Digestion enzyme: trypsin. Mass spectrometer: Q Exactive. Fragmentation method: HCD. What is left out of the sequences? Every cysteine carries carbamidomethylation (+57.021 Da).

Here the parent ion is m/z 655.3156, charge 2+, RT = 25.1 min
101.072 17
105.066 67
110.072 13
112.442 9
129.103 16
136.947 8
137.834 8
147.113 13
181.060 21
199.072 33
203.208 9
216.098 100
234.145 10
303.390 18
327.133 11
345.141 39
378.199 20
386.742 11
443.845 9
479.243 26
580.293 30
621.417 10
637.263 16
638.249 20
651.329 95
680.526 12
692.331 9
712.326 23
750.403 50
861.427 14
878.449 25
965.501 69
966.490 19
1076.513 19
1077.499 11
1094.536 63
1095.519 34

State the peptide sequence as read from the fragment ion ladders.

Neutral mass 1308.617 Da (precursor m/z 655.3156, 2+).

From the C-terminus, the y series, with water plus one proton (19.018) as its origin:
y1 147.113: +128.095 = K
y2 234.145: +87.032 = S
y4 378.199: +144.054 = a gap that fits G + S (order open)
y5 479.243: +101.044 = T
y6 580.293: +101.050 = T
y7 651.329: +71.036 = A
y8 750.403: +99.074 = V
y9 878.449: +128.046 = Q
y11 1094.536: +216.087 = a gap that fits D + T, or E + S (order open)
From the last y ion to the whole peptide (MH+): 215.09 = a gap that fits N + T, or Q + S (order open)

b ladder (N-terminus first), start = proton (1.007):
b2 216.098: +215.091 = a gap that fits N + T, or Q + S (order open)
b3 345.141: +129.043 = E

From b 345.141, y 878.449 and the neutral mass: 87.04 = S

Combined: [215.091]ESQVATT[144.054]SK. These steps give only the mass of each gap.

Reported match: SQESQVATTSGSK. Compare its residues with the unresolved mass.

SQ weighs 215.091, for the gap of 215.091.
SG weighs 144.053, for the gap of 144.054.
Calculated mass 1308.616 Da; observed 1308.617 Da.

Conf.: secure, 99%
Ion assignments: 147.11 = y1 | 234.15 = y2 | 378.20 = y4 | 479.24 = y5 | 580.29 = y6 | 651.33 = y7 | 750.40 = y8 | 878.45 = y9 | 965.50 = y10 | 1094.54 = y11 | 216.10 = b2 | 345.14 = b3 | 129.10 = y1-H2O | 861.43 = y9-NH3 | 1076.51 = y11-H2O | 1077.50 = y11-NH3 | 199.07 = b2-NH3 | 327.13 = b3-H2O | 712.33 = b7-H2O | 101.07 = imm(Q)